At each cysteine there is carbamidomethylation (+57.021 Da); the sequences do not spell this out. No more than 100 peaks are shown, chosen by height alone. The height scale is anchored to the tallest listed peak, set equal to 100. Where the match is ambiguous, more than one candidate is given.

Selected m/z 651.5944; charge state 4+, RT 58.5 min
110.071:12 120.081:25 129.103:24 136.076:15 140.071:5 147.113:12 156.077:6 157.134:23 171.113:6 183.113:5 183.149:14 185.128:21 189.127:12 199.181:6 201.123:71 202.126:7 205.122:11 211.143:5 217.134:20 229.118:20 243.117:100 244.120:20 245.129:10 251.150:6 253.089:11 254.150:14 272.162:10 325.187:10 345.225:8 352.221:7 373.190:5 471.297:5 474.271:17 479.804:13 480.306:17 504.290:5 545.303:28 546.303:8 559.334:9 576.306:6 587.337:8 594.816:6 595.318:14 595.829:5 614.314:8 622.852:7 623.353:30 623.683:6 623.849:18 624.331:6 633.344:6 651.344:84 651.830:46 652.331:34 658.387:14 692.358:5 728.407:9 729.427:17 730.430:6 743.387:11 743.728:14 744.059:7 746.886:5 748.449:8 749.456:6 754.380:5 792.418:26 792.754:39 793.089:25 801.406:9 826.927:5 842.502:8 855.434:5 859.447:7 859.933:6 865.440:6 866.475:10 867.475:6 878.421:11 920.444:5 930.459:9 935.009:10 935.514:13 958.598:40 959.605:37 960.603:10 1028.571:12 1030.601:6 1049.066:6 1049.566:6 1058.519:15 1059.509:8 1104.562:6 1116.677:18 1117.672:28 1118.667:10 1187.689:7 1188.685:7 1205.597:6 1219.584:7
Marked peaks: 201.123 = a2, 792.754 = y21+++ M+1, 545.303 = y5, 792.418 = y21+++, 120.081 = F immonium, 793.089 = y21+++ M+2, 229.118 = b2, 474.271 = y4, 729.427 = y7, 136.076 = Y immonium, 658.387 = y6, 743.728 = y20+++ M+1, 935.514 = y17++ M+1, 110.071 = H immonium, 1028.571 = y10, 743.387 = y20+++, 935.009 = y17++, 866.475 = y16++, 728.407 = y14++, 546.303 = y5 M+1, 345.225 = y3, 842.502 = y8, 202.126 = a2 M+1, 744.059 = y20+++ M+2, 1219.584 = b10, 1049.566 = y19++ M+1, 1049.066 = y19++, 730.430 = y7 M+1
Possible peptides:
1) DLFMDIHYLALDKGELALAEVAR: 99%
Modifications: none | Precursor mass error: +0.8 ppm | Intensity explained: 31% | Precursor neutral mass: 2602.348 Da | Order not shown by the fragments: D1-L2, D5-I6, Y8-L9, L11-K13, G14-E15, V21-R23

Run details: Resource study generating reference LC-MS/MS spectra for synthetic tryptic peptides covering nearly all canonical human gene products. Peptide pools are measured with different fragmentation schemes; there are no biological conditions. Sample details: run type: standard. MS/MS fragmentation: HCD. The sample consists of synthetic peptides.